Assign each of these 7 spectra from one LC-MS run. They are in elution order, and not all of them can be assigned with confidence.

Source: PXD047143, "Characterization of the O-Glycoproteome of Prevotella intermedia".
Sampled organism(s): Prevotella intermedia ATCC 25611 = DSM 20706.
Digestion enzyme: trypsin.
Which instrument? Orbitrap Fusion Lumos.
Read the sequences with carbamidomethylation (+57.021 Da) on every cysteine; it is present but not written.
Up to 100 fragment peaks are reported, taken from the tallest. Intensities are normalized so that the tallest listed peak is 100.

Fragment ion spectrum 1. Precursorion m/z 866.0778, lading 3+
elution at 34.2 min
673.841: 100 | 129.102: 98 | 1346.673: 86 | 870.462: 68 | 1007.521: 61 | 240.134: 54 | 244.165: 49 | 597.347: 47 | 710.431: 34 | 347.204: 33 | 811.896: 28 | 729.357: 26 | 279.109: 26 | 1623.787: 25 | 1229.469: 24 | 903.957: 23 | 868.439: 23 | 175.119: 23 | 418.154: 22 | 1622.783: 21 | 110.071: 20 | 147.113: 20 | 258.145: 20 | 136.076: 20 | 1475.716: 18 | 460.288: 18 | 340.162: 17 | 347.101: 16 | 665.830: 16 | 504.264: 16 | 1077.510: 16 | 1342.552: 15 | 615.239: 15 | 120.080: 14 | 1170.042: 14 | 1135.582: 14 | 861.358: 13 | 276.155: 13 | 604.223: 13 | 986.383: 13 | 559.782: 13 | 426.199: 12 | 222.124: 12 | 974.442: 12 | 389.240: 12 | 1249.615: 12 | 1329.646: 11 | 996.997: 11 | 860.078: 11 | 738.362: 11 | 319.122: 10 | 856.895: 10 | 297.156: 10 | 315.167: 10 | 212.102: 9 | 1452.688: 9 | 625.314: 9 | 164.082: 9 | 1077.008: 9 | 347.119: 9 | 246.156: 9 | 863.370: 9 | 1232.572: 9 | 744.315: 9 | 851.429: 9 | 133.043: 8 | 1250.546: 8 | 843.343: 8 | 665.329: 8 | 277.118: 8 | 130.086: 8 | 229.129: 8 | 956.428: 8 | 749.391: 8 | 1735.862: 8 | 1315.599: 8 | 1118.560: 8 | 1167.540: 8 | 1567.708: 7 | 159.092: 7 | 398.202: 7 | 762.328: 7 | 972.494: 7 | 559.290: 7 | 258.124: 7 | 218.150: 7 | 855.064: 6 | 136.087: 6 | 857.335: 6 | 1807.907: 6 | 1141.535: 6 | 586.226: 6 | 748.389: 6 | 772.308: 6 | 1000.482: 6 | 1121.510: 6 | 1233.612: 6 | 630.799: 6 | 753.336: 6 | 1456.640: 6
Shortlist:
1. EKGECWAIFEPNQHCIHITAR, almost certain
PTMs: only the fixed ones; Formula: C113H170N34O33S2; Bond coverage: 19 of 20; Precursor neutral mass: 2595.212 Da
Assignments: y1 (175.119); y2 (246.156); y3 (347.204); y4 (460.288); y5 (597.347); y6 (710.431); y7 (870.462); y8 (1007.521); y8(2+) (504.264); y9 (1135.582); y10 (1249.615); y10(2+) (625.314); y11 (1346.673); y11(2+) (673.841); y12 (1475.716); y12(2+) (738.362); y13 (1622.783); y13(2+) (811.896); y14 (1735.862); y14(2+) (868.439); y15(2+) (903.957); y16(2+) (996.997); y17(2+) (1077.008); y18(2+) (1141.535); y19(2+) (1170.042); b2 (258.145); b3 (315.167); b7 (861.358); b8 (974.442); b9 (1121.510); b10 (1250.546); y2-17 (229.129); y9-17 (1118.560); y9-18(2+) (559.290); y9-17(2+) (559.782); y11-17 (1329.646); y11-17(2+) (665.329); y12-18(2+) (729.357); b2-18 (240.134); b3-18 (297.156); b4-18 (426.199); b5-18 (586.226); b6-18 (772.308); b7-18 (843.343); b8-18 (956.428); precursor-18(3+) (860.078); internal PN (212.102); internal WA (258.124); internal FE (277.118); internal CW-28 (319.122); internal PNQ (340.162); internal GEC (347.101); internal CW (347.119); internal CWA (418.154); imm. H (110.071); imm. F (120.080); imm. C(cam) (133.043); imm. W (159.092); y17(2+) iso1 (1077.510); y13 iso1 (1623.787)

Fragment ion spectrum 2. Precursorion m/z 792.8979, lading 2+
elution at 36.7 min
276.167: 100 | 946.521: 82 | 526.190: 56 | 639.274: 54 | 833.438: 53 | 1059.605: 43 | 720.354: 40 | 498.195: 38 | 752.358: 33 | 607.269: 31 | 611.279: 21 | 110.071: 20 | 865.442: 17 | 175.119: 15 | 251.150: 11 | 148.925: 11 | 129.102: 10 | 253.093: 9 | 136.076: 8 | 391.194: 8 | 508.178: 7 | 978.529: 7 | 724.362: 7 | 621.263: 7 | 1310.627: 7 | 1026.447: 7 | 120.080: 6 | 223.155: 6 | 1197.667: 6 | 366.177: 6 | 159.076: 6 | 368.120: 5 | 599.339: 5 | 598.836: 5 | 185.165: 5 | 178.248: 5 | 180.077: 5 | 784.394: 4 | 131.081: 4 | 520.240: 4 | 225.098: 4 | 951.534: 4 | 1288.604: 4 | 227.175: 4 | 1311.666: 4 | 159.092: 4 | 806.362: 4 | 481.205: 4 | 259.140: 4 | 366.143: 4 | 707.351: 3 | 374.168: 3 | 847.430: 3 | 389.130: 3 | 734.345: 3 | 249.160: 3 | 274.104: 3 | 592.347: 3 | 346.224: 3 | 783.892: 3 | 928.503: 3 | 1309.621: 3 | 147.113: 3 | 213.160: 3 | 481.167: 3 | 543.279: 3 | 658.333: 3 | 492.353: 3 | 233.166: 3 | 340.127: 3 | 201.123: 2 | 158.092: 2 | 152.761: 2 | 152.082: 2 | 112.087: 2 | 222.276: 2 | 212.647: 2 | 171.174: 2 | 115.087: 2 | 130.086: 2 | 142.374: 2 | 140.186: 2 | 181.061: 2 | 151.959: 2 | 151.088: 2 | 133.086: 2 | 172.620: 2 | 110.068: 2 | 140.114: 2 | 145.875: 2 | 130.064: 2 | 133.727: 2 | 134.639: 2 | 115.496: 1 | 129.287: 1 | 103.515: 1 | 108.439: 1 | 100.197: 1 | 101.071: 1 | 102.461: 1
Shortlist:
1. SADDHLLLLSEDTR, almost certain
PTMs: none; Formula: C66H109N19O26; Bond coverage: 12 of 13; Precursor neutral mass: 1583.781 Da
Assignments: y1 (175.119); y2 (276.167); y3 (391.194); y4 (520.240); y5 (607.269); y6 (720.354); y7 (833.438); y8 (946.521); y9 (1059.605); y10(2+) (598.836); b2 (159.076); b3 (274.104); b4 (389.130); b5 (526.190); b6 (639.274); b7 (752.358); b8 (865.442); b9 (978.529); b12 (1309.621); y1-17 (158.092); y2-17 (259.140); y3-17 (374.168); y8-18 (928.503); b5-18 (508.178); b6-18 (621.263); b7-18 (734.345); b8-18 (847.430); a2 (131.081); a5 (498.195); a6 (611.279); a7 (724.362); precursor-18(2+) (783.892); internal LS (201.123); internal HL-28 (223.155); internal DH-28 (225.098); internal LL (227.175); internal HL (251.150); internal DH (253.093); internal DHL (366.177); internal DDH (368.120); internal DDHL (481.205); imm. H (110.071); imm. R-17 (112.087); y10(2+) iso1 (599.339); precursor-18(2+) iso1 (784.394)

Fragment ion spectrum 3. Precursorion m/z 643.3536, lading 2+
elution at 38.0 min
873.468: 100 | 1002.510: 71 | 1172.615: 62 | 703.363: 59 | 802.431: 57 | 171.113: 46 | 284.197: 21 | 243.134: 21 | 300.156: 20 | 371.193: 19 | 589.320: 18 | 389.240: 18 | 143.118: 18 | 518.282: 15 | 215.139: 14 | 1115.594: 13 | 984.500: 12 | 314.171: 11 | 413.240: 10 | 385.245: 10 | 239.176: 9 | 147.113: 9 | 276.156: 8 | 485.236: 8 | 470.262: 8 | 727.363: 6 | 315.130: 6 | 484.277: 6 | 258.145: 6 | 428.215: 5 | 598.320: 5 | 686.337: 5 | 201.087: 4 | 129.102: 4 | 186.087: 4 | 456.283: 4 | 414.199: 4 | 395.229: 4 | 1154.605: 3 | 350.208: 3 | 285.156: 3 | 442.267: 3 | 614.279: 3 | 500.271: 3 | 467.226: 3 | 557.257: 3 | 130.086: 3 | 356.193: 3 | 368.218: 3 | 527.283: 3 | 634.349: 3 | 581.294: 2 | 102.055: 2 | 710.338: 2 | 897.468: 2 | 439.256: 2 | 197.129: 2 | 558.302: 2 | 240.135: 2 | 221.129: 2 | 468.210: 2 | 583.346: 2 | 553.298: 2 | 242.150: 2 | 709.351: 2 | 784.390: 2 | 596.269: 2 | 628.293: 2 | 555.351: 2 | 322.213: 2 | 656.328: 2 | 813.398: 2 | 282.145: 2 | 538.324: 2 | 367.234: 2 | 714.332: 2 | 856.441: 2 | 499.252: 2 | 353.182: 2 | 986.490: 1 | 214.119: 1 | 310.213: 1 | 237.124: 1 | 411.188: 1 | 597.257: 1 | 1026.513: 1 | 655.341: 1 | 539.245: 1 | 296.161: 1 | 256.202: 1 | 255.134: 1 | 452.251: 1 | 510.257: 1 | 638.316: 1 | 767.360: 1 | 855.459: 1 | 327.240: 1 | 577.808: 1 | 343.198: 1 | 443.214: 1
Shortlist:
1. IGLEAVNAELEK, almost certain
PTMs: none; Formula: C56H96N14O20; Bond coverage: 11 of 11; Protein match: Histidine--tRNA ligase (hisS, A0A0S3UHC6); Precursor neutral mass: 1284.693 Da
Assignments: y1 (147.113); y2 (276.156); y3 (389.240); y4 (518.282); y5 (589.320); y6 (703.363); y7 (802.431); y8 (873.468); y9 (1002.510); y10 (1115.594); y10(2+) (558.302); y11 (1172.615); b2 (171.113); b3 (284.197); b4 (413.240); b5 (484.277); b6 (583.346); b9 (897.468); y1-18 (129.102); y1-17 (130.086); y2-18 (258.145); y4-18 (500.271); y6-17 (686.337); y8-18 (855.459); y8-17 (856.441); y9-18 (984.500); y11-18 (1154.605); y11-18(2+) (577.808); b4-18 (395.229); a2 (143.118); a3 (256.202); a4 (385.245); a5 (456.283); a6 (555.351); precursor-18(2+) (634.349); internal NA (186.087); internal EA (201.087); internal VN (214.119); internal LE-28 (215.139); internal LE (243.134); internal GLE-18 (282.145); internal AVN (285.156); internal LEA-18 (296.161); internal GLE (300.156); internal LEA (314.171); internal NAE (315.130); internal AVNA (356.193); internal GLEA (371.193); internal EAVN (414.199); internal NAEL (428.215); internal AELE (443.214); imm. E (102.055)

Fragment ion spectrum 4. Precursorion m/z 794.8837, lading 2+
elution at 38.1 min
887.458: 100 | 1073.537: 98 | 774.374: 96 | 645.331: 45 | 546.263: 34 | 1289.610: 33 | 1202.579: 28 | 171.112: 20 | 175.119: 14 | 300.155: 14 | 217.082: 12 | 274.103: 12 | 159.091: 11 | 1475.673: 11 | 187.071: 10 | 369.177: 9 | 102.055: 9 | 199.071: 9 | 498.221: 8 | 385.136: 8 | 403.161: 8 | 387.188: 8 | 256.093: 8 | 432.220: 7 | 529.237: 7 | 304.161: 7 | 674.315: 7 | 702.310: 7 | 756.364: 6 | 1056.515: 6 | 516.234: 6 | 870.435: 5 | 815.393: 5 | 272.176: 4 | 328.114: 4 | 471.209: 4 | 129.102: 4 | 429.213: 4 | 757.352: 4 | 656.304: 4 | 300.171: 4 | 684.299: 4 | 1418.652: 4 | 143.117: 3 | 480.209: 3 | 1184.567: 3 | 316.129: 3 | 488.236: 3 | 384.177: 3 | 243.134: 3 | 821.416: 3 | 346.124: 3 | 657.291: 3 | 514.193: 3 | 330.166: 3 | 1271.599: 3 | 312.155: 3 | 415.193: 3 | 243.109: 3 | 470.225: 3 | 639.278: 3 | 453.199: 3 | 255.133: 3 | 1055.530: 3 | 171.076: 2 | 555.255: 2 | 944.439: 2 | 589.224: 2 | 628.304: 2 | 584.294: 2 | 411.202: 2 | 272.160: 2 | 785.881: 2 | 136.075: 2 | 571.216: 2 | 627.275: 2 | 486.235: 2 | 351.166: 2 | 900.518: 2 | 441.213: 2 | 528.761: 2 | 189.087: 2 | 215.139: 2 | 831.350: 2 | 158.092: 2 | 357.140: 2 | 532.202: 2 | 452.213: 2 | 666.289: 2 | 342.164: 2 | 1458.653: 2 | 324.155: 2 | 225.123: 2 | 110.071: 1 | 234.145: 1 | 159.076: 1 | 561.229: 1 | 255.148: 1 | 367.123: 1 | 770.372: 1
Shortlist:
1. LGESEWLEVNQER, almost certain
PTMs: none; Formula: C68H105N19O25; Bond coverage: 12 of 12; Precursor neutral mass: 1587.753 Da
Assignments: y1 (175.119); y2 (304.161); y3 (432.220); y4 (546.263); y5 (645.331); y6 (774.374); y7 (887.458); y8 (1073.537); y9 (1202.579); y10 (1289.610); y11 (1418.652); y12 (1475.673); b2 (171.112); b3 (300.155); b4 (387.188); b5 (516.234); b6 (702.310); b7 (815.393); b8 (944.439); y1-17 (158.092); y3-17 (415.193); y4-17 (529.237); y5-17 (628.304); y6-18 (756.364); y6-17 (757.352); y7-17 (870.435); y8-18 (1055.530); y8-17 (1056.515); y8-17(2+) (528.761); y9-18 (1184.567); y10-18 (1271.599); y12-17 (1458.653); b4-18 (369.177); b5-18 (498.221); b6-18 (684.299); a2 (143.117); a3 (272.160); a5 (488.236); a6 (674.315); precursor-18(2+) (785.881); internal GE-28 (159.076); internal GE (187.071); internal ES-28 (189.087); internal ES-18 (199.071); internal LE-28 (215.139); internal ES (217.082); internal LE-18 (225.123); internal NQ (243.109); internal LE (243.134); internal GES-18 (256.093); internal WL-28 (272.176); internal GES (274.103); internal WL (300.171); internal EW (316.129); internal ESE-18 (328.114); internal ESE (346.124); internal SEW (403.161); internal EWL-18 (411.202); internal EWL (429.213); internal ESEW (532.202); imm. E (102.055); imm. W (159.091)

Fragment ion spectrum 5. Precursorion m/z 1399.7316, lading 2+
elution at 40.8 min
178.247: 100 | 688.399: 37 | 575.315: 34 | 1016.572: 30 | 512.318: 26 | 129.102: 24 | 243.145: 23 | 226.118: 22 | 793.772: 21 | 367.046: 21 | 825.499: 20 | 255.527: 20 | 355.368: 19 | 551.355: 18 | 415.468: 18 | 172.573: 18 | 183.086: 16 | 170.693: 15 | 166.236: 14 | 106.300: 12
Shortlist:
1. IGVNKPVEDSTNANTEIQTVLNVTNK, about even
Precursor neutral mass: 2797.449 Da
Assignments: y5 (575.315); y6 (688.399); y9 (1016.572); b5 (512.318); y1-18 (129.102); y2-18 (243.145)

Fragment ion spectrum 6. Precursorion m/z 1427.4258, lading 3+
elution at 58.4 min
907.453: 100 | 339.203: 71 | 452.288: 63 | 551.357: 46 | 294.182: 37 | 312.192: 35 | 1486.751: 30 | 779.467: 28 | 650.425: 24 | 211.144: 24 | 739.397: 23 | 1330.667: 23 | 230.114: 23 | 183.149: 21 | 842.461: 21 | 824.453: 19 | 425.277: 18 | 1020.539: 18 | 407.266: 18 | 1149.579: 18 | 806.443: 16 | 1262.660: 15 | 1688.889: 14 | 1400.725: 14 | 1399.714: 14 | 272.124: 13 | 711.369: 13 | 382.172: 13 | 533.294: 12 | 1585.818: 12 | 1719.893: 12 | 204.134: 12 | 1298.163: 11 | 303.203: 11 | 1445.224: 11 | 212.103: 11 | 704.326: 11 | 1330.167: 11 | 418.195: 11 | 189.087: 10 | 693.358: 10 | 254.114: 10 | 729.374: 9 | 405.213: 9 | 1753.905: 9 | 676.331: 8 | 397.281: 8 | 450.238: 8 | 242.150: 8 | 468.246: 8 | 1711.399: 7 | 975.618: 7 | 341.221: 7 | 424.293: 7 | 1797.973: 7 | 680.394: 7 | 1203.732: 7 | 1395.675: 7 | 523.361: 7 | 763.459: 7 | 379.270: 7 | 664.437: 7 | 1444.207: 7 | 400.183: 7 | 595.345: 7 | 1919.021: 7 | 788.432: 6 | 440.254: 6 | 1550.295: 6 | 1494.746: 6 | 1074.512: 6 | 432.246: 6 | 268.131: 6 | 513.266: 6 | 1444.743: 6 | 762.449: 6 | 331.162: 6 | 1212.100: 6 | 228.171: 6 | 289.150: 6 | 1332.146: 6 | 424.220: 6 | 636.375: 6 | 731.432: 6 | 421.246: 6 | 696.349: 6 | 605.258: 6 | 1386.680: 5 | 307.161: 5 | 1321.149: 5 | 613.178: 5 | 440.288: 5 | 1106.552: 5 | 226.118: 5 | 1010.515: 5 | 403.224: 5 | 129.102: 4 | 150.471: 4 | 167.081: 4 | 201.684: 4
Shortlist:
1. STTQPLTLPLQLVVEPAAGTTM(ox)SELVVSHIELPNYTEVGK picked at isotope +1, highly likely
PTMs: oxidation on M22; Formula: C190H312N46O63S; Bond coverage: 20 of 39; Precursor neutral mass: 4279.256 Da (M+1 peak)
Assignments: y2 (204.134); y3 (303.203); y4 (432.246); y5 (533.294); y6 (696.349); y8 (907.453); y9 (1020.539); y10 (1149.579); y11 (1262.660); y12 (1399.714); y13 (1486.751); y14 (1585.818); y16 (1797.973); y25(2+) (1330.167); y27(2+) (1444.207); y29(2+) (1550.295); b2 (189.087); b4 (418.195); b7 (729.374); b8 (842.461); y1-18 (129.102); y25-64(2+) (1298.163); y25-18(2+) (1321.149); b3-18 (272.124); b4-18 (400.183); b7-18 (711.369); b8-18 (824.453); internal AGT-18 (212.103); internal AGT (230.114); internal PLT-18 (294.182); internal PLT (312.192); internal TTQ (331.162); internal QPL (339.203); internal QLV (341.221); internal PLTL (425.277); internal TQPL (440.254); internal QLVV (440.288); internal LPLQ (452.288); internal PLQLV (551.357); internal PNYTE (605.258); internal PLQLVV (650.425); internal PNYTEV (704.326); y25(2+) iso1 (1330.667); y12 iso1 (1400.725)

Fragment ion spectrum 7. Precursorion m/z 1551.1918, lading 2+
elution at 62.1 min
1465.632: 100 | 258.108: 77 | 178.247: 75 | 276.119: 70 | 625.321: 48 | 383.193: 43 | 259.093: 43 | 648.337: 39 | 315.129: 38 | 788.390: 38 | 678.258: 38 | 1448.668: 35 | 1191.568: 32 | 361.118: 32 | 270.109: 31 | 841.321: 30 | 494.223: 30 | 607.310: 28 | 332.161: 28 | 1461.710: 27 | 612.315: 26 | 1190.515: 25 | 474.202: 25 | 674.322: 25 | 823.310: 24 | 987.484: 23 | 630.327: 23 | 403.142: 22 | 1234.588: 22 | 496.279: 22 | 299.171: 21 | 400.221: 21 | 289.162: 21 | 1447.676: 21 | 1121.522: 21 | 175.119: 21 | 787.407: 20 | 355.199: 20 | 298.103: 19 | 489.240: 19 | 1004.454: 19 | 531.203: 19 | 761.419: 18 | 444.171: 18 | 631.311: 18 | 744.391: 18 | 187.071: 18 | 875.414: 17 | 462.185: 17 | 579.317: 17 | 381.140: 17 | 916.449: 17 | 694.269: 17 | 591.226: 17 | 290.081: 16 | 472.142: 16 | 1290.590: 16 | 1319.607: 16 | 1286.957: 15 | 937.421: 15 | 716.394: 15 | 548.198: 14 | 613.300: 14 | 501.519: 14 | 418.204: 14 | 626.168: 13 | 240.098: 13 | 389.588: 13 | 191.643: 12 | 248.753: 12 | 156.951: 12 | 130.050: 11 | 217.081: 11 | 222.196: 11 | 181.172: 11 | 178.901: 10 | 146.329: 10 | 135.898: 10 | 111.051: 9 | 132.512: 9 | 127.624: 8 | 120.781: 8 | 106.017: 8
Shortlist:
1. FTTLNAICEALNCQPGDILEYSEGEQE, highly likely
PTMs: only the fixed ones; Formula: C131H201N33O50S2; Bond coverage: 9 of 26; Precursor neutral mass: 3100.369 Da
Assignments: y2 (276.119); y4 (462.185); y5 (591.226); y6 (678.258); y7 (841.321); y13 (1465.632); b6 (648.337); b7 (761.419); b10 (1121.522); y1-18 (130.050); y2-18 (258.108); y2-17 (259.093); y4-18 (444.171); y7-18 (823.310); b3-18 (332.161); b6-18 (630.327); b6-17 (631.311); b7-17 (744.391); internal PGD (270.109); internal LNA (299.171); internal GEQ (315.129); internal CEA (361.118); internal PGDI (383.193); internal TLNA (400.221); internal NCQ (403.142); internal AICE (474.202); internal PGDIL (496.279); internal PGDILE (625.321)